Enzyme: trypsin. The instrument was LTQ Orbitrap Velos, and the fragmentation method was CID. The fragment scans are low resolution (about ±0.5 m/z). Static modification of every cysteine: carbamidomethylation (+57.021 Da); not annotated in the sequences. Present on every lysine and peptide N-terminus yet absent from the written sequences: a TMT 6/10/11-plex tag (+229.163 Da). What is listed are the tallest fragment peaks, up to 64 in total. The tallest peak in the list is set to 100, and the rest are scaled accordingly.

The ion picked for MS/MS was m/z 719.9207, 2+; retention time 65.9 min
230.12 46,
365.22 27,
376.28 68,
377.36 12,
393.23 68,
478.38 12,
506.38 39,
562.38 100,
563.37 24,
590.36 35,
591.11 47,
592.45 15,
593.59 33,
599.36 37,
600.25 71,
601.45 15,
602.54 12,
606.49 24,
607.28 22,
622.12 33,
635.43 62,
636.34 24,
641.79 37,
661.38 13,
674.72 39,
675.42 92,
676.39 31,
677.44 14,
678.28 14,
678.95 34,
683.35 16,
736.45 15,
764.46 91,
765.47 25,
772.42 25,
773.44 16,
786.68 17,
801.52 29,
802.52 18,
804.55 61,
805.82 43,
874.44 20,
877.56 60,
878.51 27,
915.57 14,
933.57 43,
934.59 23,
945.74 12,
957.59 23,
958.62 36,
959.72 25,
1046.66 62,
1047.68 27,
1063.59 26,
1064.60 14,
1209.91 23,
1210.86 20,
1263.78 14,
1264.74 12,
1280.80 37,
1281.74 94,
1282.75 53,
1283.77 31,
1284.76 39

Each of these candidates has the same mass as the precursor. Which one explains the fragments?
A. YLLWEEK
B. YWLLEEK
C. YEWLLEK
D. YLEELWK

YLEELWK, labeled D.

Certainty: 99%
Ion assignments: {"562.38": "y2", "675.42": "y3", "764.46": "b4", "376.28": "y1", "393.23": "b1", "1046.66": "y6", "635.43": "b3", "804.55": "y4", "877.56": "b5", "933.57": "y5", "506.38": "b2", "676.39": "y3 M+1", "1047.68": "y6 M+1", "878.51": "b5 M+1", "365.22": "a1", "1063.59": "b6", "765.47": "b4 M+1", "563.37": "y2 M+1", "636.34": "b3 M+1", "934.59": "y5 M+1", "736.45": "a4", "915.57": "y5-H2O", "1064.60": "b6 M+1", "478.38": "a2", "377.36": "y1 M+1"}